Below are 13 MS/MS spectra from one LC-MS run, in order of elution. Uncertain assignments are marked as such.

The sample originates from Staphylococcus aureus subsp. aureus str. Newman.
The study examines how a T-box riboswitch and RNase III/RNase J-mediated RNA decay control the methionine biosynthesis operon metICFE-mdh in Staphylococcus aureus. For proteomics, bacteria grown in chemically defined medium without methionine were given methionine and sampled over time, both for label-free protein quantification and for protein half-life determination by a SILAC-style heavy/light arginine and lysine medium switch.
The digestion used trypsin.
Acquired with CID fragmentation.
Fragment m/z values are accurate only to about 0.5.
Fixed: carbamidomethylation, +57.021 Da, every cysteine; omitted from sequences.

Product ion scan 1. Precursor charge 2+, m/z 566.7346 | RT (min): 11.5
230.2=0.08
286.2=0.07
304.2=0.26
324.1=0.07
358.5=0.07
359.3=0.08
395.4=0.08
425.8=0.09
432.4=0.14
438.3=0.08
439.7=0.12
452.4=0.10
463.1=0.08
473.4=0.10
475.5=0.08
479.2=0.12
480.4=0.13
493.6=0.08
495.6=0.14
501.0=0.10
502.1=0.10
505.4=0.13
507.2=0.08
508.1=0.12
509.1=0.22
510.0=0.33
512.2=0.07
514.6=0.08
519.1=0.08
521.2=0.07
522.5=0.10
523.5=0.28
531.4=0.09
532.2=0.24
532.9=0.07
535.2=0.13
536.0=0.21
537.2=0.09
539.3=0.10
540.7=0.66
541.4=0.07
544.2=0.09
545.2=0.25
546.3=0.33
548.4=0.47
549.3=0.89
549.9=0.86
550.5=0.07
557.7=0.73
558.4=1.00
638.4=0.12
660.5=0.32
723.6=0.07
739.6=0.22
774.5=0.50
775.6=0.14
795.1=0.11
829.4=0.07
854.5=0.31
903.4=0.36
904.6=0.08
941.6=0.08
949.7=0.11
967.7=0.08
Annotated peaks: {"230.2": "b2+", "286.2": "y2-H2O+", "304.2": "y2+", "359.3": "b3+", "432.4": "y3+", "452.4": "y7++", "473.4": "b4+", "546.3": "y4+", "557.7": "parent-H2O++", "660.5": "y5+", "774.5": "y6+", "775.6": "y6+ isotope", "829.4": "b7+", "903.4": "y7+", "904.6": "y7+ isotope"}
Peptide call: N(+0.98)NENNNQER
Match probability: 0.55
Competing matches: NN(+0.98)ENNNQER 0.40

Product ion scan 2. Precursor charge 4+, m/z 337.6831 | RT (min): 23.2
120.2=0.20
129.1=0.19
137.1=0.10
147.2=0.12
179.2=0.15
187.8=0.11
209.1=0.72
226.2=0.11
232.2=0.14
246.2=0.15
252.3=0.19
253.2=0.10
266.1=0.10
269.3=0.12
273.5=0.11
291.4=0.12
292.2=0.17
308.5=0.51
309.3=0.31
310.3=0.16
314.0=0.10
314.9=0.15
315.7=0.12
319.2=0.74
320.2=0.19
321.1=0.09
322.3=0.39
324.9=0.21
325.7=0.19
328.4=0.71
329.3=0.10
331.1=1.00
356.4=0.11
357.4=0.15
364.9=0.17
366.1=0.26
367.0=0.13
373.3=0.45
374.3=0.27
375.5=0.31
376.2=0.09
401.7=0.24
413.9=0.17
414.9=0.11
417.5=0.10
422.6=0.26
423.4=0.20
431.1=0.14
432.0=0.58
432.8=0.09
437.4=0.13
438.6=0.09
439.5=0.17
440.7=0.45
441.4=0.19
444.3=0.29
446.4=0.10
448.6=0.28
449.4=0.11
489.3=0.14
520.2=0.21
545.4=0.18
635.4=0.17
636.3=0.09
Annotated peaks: {"147.2": "y1+", "246.2": "y2+", "331.1": "b3+", "432.0": "b4+", "489.3": "y4+"}
Peptide call: QDSTEKGIKDVK
Match probability: 0.25
Competing matches: something else 0.75

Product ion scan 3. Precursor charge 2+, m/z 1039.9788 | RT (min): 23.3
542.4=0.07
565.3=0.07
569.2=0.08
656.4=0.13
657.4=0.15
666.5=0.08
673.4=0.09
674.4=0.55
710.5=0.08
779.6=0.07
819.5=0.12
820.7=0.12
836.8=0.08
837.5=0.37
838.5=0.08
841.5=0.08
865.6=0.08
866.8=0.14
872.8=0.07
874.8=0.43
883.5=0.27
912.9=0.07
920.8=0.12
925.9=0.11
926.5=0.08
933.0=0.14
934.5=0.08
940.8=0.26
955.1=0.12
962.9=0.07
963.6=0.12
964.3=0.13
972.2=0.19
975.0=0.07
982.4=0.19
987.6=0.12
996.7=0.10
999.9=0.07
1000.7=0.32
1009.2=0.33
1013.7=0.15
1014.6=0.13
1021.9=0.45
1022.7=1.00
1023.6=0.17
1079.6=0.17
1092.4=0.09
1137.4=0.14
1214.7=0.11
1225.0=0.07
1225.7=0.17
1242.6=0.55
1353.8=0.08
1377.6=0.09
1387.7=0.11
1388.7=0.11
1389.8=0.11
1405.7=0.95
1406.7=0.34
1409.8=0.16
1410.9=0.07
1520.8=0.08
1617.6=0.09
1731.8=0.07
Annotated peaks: {"542.4": "b5+", "656.4": "y6-H2O+", "657.4": "y6-NH3+", "674.4": "y6+", "710.5": "b7-NH3+", "819.5": "y7-H2O+", "837.5": "y7+", "838.5": "y7+ isotope", "841.5": "b9+", "883.5": "y16++", "934.5": "b17++", "962.9": "b18++", "1000.7": "y8+", "1079.6": "b11+", "1242.6": "b12+", "1387.7": "b13-H2O+", "1388.7": "b13-NH3+", "1389.8": "b13-NH3+ isotope", "1405.7": "b13+", "1406.7": "b13+ isotope", "1409.8": "y13+", "1410.9": "y13+ isotope", "1520.8": "y14-NH3+"}
Peptide call: VVDNNQGGGTHYYPNNHGK(+8.01)
Match probability: 0.99
Bond coverage: 9 of 18

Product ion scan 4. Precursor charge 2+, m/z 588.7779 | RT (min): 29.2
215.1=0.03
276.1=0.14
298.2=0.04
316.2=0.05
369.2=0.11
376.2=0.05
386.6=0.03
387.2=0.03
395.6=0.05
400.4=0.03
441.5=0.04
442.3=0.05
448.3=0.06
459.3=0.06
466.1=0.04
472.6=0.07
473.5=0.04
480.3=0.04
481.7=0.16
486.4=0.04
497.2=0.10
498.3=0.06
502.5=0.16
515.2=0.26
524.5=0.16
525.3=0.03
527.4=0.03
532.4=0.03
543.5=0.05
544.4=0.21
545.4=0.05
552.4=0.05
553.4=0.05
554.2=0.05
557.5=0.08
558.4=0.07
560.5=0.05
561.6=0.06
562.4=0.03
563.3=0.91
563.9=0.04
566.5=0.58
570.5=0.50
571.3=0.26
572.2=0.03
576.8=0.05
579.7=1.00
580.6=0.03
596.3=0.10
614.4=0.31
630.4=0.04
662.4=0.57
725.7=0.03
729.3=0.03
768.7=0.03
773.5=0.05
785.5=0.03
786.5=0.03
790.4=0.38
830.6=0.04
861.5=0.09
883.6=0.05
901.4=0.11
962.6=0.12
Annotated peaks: {"215.1": "b2+", "276.1": "y2+", "298.2": "b3-H2O+", "316.2": "b3+", "369.2": "b4-H2O+", "387.2": "b4+", "448.3": "y4+", "481.7": "y9++", "497.2": "b5-H2O+", "515.2": "b5+", "563.3": "y5+", "579.7": "parent-H2O++", "596.3": "b6-H2O+", "614.4": "b6+", "662.4": "y6+", "729.3": "b7+", "773.5": "y7-NH3+", "786.5": "b8+", "790.4": "y7+", "861.5": "y8+", "901.4": "b9+", "962.6": "y9+"}
Peptide call: VDTAQVN(+0.98)GDTR
Match probability: 0.99
Bond coverage: 8 of 10

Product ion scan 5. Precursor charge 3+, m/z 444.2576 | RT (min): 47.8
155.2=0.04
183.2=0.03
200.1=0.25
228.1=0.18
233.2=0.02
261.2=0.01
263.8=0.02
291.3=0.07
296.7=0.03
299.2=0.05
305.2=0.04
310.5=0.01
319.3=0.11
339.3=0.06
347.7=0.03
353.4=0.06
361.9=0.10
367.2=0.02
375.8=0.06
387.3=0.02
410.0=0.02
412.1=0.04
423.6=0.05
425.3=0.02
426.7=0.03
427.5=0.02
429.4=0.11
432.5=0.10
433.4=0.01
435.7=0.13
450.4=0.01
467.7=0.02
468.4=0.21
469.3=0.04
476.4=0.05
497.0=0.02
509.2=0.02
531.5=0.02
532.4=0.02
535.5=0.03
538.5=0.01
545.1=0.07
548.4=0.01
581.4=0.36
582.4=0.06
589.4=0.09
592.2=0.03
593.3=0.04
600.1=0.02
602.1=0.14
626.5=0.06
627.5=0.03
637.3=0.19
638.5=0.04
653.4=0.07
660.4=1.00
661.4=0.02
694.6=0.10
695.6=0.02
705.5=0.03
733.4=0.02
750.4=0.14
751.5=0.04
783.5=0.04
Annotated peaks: {"155.2": "y1+", "319.3": "y6++", "347.7": "b6++", "375.8": "y7++", "432.5": "y8++", "468.4": "b4+", "469.3": "b4+ isotope", "581.4": "b5+", "582.4": "b5+ isotope", "637.3": "y6+", "638.5": "y6+ isotope", "694.6": "b6+", "695.6": "b6+ isotope", "750.4": "y7+", "751.5": "y7+ isotope"}
Peptide call: K(+8.01)MAELLPNSAIK(+8.01)
Match probability: 0.90
Bond coverage: 4 of 11

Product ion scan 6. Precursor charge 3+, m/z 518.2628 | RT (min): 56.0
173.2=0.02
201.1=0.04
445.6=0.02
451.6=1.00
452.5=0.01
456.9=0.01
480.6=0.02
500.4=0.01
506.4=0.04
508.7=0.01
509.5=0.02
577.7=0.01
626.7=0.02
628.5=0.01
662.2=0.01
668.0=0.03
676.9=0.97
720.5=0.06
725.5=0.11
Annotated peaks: {"201.1": "b2+", "451.6": "y11+++", "668.0": "y11-H2O++", "676.9": "y11++", "720.5": "y12++"}
Peptide call: LSPTIEEHDFQTK(+8.01)
Match probability: 0.90
Bond coverage: 2 of 12
Protein's organism: Staphylococcus aureus

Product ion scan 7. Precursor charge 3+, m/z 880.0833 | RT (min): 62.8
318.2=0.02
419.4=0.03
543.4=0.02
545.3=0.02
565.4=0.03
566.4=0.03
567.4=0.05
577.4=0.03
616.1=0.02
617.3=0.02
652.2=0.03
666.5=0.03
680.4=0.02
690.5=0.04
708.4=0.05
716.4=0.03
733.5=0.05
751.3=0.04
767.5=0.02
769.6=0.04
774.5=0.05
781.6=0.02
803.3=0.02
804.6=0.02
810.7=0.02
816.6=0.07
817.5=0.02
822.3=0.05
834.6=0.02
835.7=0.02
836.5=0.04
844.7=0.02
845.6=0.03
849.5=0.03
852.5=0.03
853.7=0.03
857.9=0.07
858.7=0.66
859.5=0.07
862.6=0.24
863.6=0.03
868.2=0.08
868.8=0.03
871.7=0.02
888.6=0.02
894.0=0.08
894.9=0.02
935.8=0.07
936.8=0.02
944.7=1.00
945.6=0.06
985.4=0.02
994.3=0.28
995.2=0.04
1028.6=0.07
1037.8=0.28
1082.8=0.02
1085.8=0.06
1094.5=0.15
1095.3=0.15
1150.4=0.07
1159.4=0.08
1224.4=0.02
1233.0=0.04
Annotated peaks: {"652.2": "b6+", "769.6": "y6+", "774.5": "y14++", "858.7": "y16++", "894.0": "y17++", "944.7": "y18++", "994.3": "y19++", "1037.8": "y20++", "1094.5": "y21++"}
Peptide call: SSFENSVTAPAGNQGHGLDK(+8.01)SEFDK(+8.01)
Match probability: 0.90
Bond coverage: 8 of 24
Protein's organism: Staphylococcus aureus

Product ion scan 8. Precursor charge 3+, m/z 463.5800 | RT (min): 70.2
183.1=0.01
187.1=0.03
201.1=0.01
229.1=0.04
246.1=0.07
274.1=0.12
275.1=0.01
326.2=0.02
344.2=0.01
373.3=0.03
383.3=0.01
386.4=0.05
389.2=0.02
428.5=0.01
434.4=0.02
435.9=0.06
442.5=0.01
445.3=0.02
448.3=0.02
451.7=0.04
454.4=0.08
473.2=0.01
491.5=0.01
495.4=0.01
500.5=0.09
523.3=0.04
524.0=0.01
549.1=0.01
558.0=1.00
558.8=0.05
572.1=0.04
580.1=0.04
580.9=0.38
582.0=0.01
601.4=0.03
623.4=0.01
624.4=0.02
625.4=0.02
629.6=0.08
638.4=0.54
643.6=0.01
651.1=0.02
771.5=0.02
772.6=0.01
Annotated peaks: {"229.1": "b2+", "373.3": "y6++", "523.3": "y9++", "580.9": "y10++", "638.4": "y11++"}
Peptide call: IDDNGELHLLNK(+8.01)
Match probability: 0.75
Competing matches: something else 0.25

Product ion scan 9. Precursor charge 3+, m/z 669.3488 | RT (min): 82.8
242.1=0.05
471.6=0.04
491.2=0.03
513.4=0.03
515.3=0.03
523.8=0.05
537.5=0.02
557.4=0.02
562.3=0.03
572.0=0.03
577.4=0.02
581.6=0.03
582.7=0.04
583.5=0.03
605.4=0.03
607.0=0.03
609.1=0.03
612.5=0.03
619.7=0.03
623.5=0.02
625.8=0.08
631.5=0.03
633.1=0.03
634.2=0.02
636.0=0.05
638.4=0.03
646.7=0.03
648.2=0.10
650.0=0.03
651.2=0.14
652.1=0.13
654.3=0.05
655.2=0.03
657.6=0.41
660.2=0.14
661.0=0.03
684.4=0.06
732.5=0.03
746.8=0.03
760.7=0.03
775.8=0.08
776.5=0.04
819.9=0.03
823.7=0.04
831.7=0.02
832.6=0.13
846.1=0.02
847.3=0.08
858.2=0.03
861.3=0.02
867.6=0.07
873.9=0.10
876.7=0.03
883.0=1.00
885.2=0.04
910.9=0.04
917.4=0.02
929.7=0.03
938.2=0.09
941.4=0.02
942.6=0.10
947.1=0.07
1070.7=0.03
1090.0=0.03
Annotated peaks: {"242.1": "b2+", "557.4": "b5+", "625.8": "y17-H2O+++", "775.8": "y14++", "832.6": "y15++", "873.9": "y16-H2O++", "883.0": "y16++", "938.2": "y17-H2O++", "942.6": "y8+", "947.1": "y17++"}
Peptide call: IQTLTELHGAPGFEEEVK(+8.01)
Match probability: 0.99
Bond coverage: 6 of 17
Protein's organism: Staphylococcus aureus

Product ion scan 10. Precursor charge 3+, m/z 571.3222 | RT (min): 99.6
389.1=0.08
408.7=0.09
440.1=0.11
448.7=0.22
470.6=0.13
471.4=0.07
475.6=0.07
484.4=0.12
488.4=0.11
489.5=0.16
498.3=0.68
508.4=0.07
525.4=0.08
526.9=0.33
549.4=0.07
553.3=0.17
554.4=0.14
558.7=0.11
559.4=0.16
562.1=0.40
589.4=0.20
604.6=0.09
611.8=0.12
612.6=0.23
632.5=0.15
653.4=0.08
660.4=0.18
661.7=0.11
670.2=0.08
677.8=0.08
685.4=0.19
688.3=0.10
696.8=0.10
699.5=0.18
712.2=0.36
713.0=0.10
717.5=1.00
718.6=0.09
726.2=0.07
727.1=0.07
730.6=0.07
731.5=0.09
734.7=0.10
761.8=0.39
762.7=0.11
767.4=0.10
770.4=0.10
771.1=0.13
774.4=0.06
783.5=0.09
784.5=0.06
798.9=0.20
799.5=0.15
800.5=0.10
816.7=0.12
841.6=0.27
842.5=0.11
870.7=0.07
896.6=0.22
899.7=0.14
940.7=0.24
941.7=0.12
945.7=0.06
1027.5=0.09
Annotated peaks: {"408.7": "y8++", "448.7": "b7++", "488.4": "y4+", "498.3": "b8++", "508.4": "b4-NH3+", "525.4": "b4+", "526.9": "b9++", "562.1": "b10++", "589.4": "y5+", "653.4": "b12-H2O++", "660.4": "y6+", "717.5": "y7+", "718.6": "y7+ isotope", "767.4": "b6+", "774.4": "b14-H2O++", "783.5": "b14++", "816.7": "y8+", "896.6": "b7+", "945.7": "y9+"}
Peptide call: (+26.02)-LKEQLEEVGATVEIK
Match probability: 0.40
Competing matches: (+26.02)-LKEQLEEVGATVELK 0.40; something else 0.20

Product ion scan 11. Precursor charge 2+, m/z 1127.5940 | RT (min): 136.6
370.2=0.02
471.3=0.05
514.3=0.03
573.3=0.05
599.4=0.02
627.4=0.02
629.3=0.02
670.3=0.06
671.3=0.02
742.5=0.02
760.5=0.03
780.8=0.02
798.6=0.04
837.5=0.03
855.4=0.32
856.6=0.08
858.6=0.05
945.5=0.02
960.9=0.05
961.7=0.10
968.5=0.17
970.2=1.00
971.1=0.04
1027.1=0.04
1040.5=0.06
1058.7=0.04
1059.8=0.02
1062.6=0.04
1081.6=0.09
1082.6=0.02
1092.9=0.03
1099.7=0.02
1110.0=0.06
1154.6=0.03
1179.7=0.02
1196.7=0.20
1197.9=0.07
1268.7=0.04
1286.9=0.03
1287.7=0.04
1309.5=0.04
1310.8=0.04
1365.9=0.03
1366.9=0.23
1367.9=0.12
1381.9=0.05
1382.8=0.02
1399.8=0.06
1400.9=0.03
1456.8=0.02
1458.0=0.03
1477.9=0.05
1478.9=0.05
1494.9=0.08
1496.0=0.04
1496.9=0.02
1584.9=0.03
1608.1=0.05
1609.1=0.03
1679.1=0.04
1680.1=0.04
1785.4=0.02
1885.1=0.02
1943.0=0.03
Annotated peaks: {"370.2": "y4+", "471.3": "y5+", "599.4": "y6+", "629.3": "b6-H2O+", "670.3": "y7+", "671.3": "y7+ isotope", "742.5": "b7-H2O+", "760.5": "b7+", "798.6": "y8+", "837.5": "y9-H2O+", "855.4": "y9+", "856.6": "y9+ isotope", "945.5": "b9+", "968.5": "y10+", "970.2": "y19++", "1040.5": "b10-H2O+", "1058.7": "b10+", "1059.8": "b10+ isotope", "1081.6": "y11+", "1082.6": "y11+ isotope", "1179.7": "y12-NH3+", "1196.7": "y12+", "1197.9": "y12+ isotope", "1268.7": "b12-H2O+", "1286.9": "b12+", "1366.9": "y14+", "1367.9": "y14+ isotope", "1381.9": "b13-H2O+", "1399.8": "b13+", "1400.9": "b13+ isotope", "1456.8": "b14+", "1477.9": "y15-NH3+", "1478.9": "y15-NH3+ isotope", "1494.9": "y15+", "1496.0": "y15+ isotope", "1584.9": "b15+", "1608.1": "y16+", "1609.1": "y16+ isotope", "1679.1": "y17+", "1680.1": "y17+ isotope", "1885.1": "b18+"}
Peptide call: DSIPYALQGIDILGQAQTGTGK(+8.01)
Match probability: 0.99
Bond coverage: 15 of 21
Protein's organism: Staphylococcus aureus

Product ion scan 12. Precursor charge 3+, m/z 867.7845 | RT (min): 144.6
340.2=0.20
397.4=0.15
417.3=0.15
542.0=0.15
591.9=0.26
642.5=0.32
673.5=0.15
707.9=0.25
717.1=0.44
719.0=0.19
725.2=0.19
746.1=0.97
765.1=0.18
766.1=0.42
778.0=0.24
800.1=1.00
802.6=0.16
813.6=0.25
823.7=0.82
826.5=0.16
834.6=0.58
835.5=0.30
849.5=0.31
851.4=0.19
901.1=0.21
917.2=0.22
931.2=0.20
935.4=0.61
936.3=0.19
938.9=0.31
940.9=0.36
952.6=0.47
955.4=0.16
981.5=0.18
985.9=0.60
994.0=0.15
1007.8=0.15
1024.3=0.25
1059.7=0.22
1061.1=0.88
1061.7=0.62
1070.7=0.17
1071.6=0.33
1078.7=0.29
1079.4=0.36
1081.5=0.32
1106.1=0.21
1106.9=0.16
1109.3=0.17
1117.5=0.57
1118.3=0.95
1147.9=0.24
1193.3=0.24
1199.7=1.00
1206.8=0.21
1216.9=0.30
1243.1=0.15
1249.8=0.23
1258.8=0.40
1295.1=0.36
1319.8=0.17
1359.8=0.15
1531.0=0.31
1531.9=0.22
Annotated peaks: {"642.5": "y11++", "725.2": "y6+", "766.1": "b13++", "935.4": "y8+", "936.3": "y8+ isotope", "938.9": "b16++", "940.9": "y16++", "1059.7": "b9-H2O+", "1061.1": "b18++", "1071.6": "y9+", "1078.7": "y18++", "1117.5": "b19++", "1531.0": "b13+", "1531.9": "b13+ isotope"}
Peptide call: MSQVFQEINQIIVK(+8.01)PLDEIYAD
Match probability: 0.85
Competing matches: something else 0.15
Bond coverage: 8 of 21
Protein's organism: Staphylococcus aureus

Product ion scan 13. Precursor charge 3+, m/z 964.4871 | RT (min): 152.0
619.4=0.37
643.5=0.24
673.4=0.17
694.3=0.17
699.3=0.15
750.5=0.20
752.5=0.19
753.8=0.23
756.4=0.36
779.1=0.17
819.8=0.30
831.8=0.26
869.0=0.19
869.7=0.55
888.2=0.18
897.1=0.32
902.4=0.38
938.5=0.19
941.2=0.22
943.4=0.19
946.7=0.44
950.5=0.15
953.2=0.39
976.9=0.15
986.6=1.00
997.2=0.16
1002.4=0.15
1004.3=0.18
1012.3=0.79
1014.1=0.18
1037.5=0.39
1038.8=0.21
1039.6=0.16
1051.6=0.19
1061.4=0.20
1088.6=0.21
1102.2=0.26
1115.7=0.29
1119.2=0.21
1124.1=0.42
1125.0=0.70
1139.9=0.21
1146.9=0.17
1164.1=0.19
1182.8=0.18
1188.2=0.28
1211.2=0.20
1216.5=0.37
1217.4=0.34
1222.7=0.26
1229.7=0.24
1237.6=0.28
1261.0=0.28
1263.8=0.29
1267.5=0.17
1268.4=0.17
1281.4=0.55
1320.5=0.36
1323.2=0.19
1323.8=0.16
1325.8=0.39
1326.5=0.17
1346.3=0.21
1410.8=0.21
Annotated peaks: {"643.5": "b5+", "694.3": "b12++", "753.8": "y12++", "756.4": "b6+", "869.7": "b7+", "986.6": "y8+", "1002.4": "b17++", "1012.3": "y17++", "1115.7": "y9+", "1125.0": "y19++", "1229.7": "y10+", "1320.5": "y22++"}
Peptide call: (+26.02)-IIFNEIIPDSFAYINEPTQENLER
Match probability: 0.40
Competing matches: something else 0.60